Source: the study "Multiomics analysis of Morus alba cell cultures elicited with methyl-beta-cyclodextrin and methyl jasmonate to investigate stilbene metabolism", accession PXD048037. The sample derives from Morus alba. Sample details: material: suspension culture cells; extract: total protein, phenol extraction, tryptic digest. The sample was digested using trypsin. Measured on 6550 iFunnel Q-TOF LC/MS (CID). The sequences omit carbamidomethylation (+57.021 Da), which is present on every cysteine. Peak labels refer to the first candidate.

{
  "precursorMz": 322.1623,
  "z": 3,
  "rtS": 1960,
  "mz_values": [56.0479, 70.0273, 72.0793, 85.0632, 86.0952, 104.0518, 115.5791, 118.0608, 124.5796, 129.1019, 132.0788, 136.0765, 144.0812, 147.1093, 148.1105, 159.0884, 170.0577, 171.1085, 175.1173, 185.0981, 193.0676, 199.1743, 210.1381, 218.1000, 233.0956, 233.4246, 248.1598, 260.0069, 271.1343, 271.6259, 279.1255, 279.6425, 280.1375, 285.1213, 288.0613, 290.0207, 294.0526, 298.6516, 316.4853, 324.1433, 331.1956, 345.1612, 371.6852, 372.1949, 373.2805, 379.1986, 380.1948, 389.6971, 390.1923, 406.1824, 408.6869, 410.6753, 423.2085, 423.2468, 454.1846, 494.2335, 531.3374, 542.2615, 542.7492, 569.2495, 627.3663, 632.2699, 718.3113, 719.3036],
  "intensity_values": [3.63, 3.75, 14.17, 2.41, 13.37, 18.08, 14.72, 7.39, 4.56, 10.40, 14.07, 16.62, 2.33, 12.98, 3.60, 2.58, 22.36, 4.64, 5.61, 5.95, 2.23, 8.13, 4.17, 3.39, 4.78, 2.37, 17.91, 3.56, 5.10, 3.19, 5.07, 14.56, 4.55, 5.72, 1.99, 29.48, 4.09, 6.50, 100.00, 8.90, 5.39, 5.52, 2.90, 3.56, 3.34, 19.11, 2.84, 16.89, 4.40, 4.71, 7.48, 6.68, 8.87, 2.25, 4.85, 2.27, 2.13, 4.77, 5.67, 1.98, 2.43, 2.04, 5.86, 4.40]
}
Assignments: y1 at 147.1093, y2 at 248.1598, y3 at 379.1986, y4 at 542.2615, y6^2+ at 389.6971, b2 at 324.1433, b3 at 423.2085, y1-18 at 129.1019, y2-18^2+ at 115.5791, precursor-17^3+ at 316.4853, MT internal at 233.0956, immonium V at 72.0793, immonium M at 104.0518, immonium Y at 136.0765, immonium W at 159.0884, y1 isotope at 148.1105
Top hit: WHVYMTK 0.95
Modifications: none
Precursor error: +1.5 ppm
Backbone bonds with an ion: 6 of 6
Source protein: Aspartate aminotransferase (L484_014455, W9QJN2)
Residues: 447-453
Observed mass: 963.465 Da